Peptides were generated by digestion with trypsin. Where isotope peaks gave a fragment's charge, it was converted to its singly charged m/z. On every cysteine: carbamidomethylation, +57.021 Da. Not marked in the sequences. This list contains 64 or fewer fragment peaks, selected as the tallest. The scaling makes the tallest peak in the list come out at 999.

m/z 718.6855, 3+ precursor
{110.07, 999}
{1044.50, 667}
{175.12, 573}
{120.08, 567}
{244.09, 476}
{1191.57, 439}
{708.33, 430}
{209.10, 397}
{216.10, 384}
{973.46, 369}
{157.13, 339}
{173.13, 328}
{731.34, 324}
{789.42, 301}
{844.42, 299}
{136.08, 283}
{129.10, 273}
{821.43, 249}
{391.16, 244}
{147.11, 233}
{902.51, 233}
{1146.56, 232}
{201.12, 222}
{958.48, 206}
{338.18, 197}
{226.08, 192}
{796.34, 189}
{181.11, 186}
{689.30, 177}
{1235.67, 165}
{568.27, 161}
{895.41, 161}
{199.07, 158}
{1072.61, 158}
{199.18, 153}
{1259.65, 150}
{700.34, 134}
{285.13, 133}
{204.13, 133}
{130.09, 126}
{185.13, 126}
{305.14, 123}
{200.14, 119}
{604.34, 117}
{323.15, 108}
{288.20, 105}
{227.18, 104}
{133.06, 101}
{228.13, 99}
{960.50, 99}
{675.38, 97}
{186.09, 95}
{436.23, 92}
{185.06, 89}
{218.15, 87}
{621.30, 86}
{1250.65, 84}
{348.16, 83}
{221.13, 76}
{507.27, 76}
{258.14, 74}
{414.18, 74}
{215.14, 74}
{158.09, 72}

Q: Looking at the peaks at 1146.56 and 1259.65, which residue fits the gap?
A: Here the gap is 113.09, a match for leucine or isoleucine (L/I) with its residue mass of 113.08.

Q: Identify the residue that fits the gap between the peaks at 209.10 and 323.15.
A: Gap of 114.05 observed, consistent with residue mass 114.04 for asparagine (N).

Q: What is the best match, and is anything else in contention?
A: HANIACEVLTSHLSMLSDR
Est. probability: 0.99

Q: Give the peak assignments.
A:
- imm. H, 110.07
- y1-NH3, 158.09
- y1, 175.12
- a2, 181.11
- b2, 209.10
- b3-H2O, 305.14
- b3, 323.15
- internal-SHL, 338.18
- b4, 436.23
- b5, 507.27
- y5, 621.30
- y6, 708.33
- b7, 796.34
- y7, 821.43
- b8, 895.41
- y8, 958.48
- y17(2+), 973.46
- y10, 1146.56
- y11, 1259.65

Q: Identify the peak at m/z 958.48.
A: The peak at m/z 958.48 is assigned to y8, which represents the last 8 residues (HLSMLSDR), charge 1+.

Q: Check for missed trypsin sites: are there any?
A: Zero missed sites.